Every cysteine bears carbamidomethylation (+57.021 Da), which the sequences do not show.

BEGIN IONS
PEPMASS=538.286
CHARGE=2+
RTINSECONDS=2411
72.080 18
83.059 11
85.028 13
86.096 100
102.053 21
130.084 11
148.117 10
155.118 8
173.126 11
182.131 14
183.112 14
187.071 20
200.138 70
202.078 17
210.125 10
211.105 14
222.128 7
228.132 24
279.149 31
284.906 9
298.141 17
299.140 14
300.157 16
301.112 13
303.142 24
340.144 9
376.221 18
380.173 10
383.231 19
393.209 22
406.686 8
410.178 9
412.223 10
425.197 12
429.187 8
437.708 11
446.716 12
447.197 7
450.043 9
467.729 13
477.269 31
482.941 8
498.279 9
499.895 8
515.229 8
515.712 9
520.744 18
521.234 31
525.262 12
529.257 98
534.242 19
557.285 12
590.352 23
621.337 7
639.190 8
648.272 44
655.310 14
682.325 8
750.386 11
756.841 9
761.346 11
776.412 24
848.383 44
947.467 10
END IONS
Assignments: 376.221 (y3), 477.269 (y4), 590.352 (y5), 776.412 (y7), 187.071 (b2), 300.157 (b3), 130.084 (y1-NH3), 102.053 (a1), 86.096 (imm. L/I)
Match: Q[+0.9840]GIADLTTQK [98%]
Intensity explained: 23%
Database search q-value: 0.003
Residues whose order the peaks leave open: Q1-G2, A4-D5, T8-K10

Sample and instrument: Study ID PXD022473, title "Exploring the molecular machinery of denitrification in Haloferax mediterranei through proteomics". The sample material stems from Haloferax mediterranei ATCC 33500. Sample details: strain: R-4 (ATCC 33500); material: membrane fraction (detergent micelles); genotype: wild type; treatment: anaerobic with 50 mM nitrate (denitrifying); time: 6 days anaerobic incubation; medium: 20% salt water with 0.5% yeast extract; extract: Triton X-100 solubilised membrane proteins; method: reversed-phase peptide LC, positive ESI QTOF, Auto MS/MS. Protease for the digest: trypsin. Frag. method: CID.